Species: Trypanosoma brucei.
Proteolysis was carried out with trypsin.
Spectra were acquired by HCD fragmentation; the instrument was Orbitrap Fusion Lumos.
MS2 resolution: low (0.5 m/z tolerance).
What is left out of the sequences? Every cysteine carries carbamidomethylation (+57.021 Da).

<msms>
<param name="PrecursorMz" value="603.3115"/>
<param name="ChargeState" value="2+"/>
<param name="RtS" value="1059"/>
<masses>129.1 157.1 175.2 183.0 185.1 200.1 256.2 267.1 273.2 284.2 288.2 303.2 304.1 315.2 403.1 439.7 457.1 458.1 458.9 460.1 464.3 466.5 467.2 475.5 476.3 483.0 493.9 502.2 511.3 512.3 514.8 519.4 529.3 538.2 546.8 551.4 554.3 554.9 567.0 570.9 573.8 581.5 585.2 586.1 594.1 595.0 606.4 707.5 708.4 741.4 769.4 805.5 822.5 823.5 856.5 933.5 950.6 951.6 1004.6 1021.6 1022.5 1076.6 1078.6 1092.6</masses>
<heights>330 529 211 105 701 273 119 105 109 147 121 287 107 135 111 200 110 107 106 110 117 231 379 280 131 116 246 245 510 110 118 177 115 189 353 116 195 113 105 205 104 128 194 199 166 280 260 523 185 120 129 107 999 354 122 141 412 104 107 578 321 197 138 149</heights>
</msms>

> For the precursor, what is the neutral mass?
That works out to 1204.608 Da: (m/z − 1.00728) × 2.

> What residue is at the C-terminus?
Lysine, K.

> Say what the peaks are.
y2 +RK 303.2, y4 +TD 519.4, y5 +S 606.4, y6 +T 707.5, y7 +D 822.5, y8 +Q 950.6, y9 +A 1021.6, y9 2+ 511.3, y10 +A 1092.6, y10 2+ 546.8, b2 +LA 185.1, b3 +A 256.2, y1-H2O 129.1, y7-NH3 805.5, y8-NH3 933.5, a2 157.1, y6 M+1 708.4, y7 M+1 823.5, y8 M+1 951.6, y9 M+1 1022.5

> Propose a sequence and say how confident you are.
* LAAQDTSTDRK [0.99]

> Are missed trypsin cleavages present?
1 missed: after R10.

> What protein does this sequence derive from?
Dynein heavy chain, putative (30J2.85, Q585U4), residues 1913 to 1923.